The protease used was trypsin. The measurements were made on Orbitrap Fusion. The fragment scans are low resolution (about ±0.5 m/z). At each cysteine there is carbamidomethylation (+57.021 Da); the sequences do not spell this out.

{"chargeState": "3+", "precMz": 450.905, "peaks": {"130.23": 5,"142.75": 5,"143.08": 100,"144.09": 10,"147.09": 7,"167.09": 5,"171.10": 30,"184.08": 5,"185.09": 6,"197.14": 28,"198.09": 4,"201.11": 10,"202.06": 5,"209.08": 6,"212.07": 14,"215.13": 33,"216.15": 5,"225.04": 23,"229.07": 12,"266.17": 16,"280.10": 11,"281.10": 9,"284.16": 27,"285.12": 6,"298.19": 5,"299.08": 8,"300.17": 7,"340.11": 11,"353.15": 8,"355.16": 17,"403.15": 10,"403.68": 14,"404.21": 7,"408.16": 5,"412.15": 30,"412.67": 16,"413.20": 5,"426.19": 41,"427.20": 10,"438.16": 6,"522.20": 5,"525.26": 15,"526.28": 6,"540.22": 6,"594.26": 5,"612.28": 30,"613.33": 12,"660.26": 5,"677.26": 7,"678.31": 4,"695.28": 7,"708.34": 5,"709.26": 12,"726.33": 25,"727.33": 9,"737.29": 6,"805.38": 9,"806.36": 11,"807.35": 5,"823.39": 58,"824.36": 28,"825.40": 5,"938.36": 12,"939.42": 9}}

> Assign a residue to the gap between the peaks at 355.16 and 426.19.
Gap of 71.03 observed, consistent with residue mass 71.04 for alanine (A).

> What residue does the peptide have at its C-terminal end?
K, that is, lysine.

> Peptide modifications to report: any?
No, none to report.

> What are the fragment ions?
a2 = 143.08, y1 = 147.09, b2 = 171.10, y2-H2O = 266.17, y2 = 284.16, y3 = 355.16, y8-H2O++ = 403.15, y4-H2O = 408.16, y8++ = 412.15, y4 = 426.19, y4 13C = 427.20, y5 = 525.26, y6 = 612.28, y6 13C = 613.33, y7-H2O = 708.34, y7 = 726.33, y7 13C = 727.33, y8-H2O = 805.38, y8-NH3 = 806.36, y8-NH3 13C = 807.35, y8 = 823.39, y8 13C = 824.36, y9 = 938.36, y9 13C = 939.42

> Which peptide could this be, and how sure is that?
* AVELDPNSVAAHK	99%

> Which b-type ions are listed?
b2.